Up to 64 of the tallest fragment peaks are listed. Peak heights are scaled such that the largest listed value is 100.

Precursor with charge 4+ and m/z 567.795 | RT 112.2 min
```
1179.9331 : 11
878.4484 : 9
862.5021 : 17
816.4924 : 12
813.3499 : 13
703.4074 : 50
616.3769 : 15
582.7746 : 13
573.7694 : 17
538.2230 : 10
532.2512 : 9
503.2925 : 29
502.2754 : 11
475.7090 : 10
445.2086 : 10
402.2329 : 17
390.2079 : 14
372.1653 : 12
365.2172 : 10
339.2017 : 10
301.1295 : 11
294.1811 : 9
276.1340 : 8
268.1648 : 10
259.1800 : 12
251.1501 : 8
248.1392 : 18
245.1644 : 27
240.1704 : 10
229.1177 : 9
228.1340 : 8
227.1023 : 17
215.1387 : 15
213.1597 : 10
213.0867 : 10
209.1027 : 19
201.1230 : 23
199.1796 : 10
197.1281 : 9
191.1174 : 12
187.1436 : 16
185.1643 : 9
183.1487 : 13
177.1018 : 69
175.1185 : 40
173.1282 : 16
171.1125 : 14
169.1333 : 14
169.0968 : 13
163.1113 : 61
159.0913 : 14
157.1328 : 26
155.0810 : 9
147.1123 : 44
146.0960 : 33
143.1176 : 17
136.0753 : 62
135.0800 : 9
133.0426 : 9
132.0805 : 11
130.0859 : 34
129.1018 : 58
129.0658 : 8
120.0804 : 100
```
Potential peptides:
#1 [+57.0215]-FAHIDGDHLTLLNVYHAFK: 50%
#2 FAH[+57.0215]IDGDHLTLLNVYHAFK: 10%
The peaks do not settle the modification site.
Precursor neutral mass: 2267.151 Da
Fragment matches under the best match:
```
1179.9331 : 11 ?
878.4484 : 9 y7
862.5021 : 17 ?
816.4924 : 12 ?
813.3499 : 13 b7
703.4074 : 50 ?
616.3769 : 15 ?
582.7746 : 13 b10²⁺
573.7694 : 17 b10-H2O²⁺
538.2230 : 10 ?
532.2512 : 9 b9²⁺
503.2925 : 29 ?
502.2754 : 11 y4
475.7090 : 10 b8²⁺
445.2086 : 10 ?
402.2329 : 17 ?
390.2079 : 14 ?
372.1653 : 12 internal YHA
365.2172 : 10 y3
339.2017 : 10 ?
301.1295 : 11 ?
294.1811 : 9 y2
276.1340 : 8 b2
268.1648 : 10 ?
259.1800 : 12 ?
251.1501 : 8 ?
248.1392 : 18 a2
245.1644 : 27 ?
240.1704 : 10 ?
229.1177 : 9 ?
228.1340 : 8 ?
227.1023 : 17 ?
215.1387 : 15 ?
213.1597 : 10 ?
213.0867 : 10 ?
209.1027 : 19 ?
201.1230 : 23 ?
199.1796 : 10 ?
197.1281 : 9 ?
191.1174 : 12 ?
187.1436 : 16 ?
185.1643 : 9 ?
183.1487 : 13 ?
177.1018 : 69 a1
175.1185 : 40 ?
173.1282 : 16 ?
171.1125 : 14 ?
169.1333 : 14 ?
169.0968 : 13 ?
163.1113 : 61 ?
159.0913 : 14 ?
157.1328 : 26 ?
155.0810 : 9 ?
147.1123 : 44 y1
146.0960 : 33 ?
143.1176 : 17 ?
136.0753 : 62 Imm-Y
135.0800 : 9 ?
133.0426 : 9 ?
132.0805 : 11 ?
130.0859 : 34 y1-NH3
129.1018 : 58 y1-H2O
129.0658 : 8 ?
120.0804 : 100 Imm-F
```

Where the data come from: Source organism: Homo sapiens. The study characterises S656, a molecular glue degrader that drives CRL4-dependent degradation of cyclin K, found in a phenotypic screen of primary acute myeloid leukemia specimens. Whole-proteome mass spectrometry compared OCI-AML5 cells treated for 5 hours with 8 µM S656 or DMSO vehicle in biological triplicate. Sample conditions: strain: OCI-AML5; material: cells. Digestion protease: trypsin. Fragment spectra were generated by HCD and measured on Q Exactive HF.